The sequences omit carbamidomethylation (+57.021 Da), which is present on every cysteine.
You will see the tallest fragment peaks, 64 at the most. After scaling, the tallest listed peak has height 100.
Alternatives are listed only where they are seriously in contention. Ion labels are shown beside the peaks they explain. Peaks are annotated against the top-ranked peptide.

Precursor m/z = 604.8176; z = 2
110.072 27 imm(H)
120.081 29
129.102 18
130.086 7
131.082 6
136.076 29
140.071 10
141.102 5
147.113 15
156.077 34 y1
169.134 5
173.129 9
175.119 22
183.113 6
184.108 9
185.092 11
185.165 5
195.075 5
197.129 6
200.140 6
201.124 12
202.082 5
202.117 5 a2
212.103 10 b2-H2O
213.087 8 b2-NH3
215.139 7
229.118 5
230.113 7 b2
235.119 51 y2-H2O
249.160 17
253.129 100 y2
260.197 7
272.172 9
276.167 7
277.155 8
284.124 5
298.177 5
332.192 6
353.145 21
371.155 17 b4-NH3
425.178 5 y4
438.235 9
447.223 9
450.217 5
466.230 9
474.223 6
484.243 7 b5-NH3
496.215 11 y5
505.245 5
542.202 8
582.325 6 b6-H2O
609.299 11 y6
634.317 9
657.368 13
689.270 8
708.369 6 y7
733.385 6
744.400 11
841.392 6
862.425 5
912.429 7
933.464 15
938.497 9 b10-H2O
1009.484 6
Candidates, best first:
- QTGTLVLAGDPH, 0.99
PTMs: none
Theoretical neutral mass: 1207.6197 Da
Matched intensity: 41%
Bonds covered: 7 of 11
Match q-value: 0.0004
Observed mass: 1207.621 Da

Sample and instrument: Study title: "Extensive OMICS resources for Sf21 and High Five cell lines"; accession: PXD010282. Species in the dataset: Spodoptera frugiperda and Trichoplusia ni. The sample: strain: Sf21; material: cells; extract: tryptic peptides, high pH reversed-phase prefractionated; method: MaxQuant Andromeda peak list, HCD FTMS. enzyme=trypsin. Fragments with a clear isotope pattern were recalculated as singly charged ions.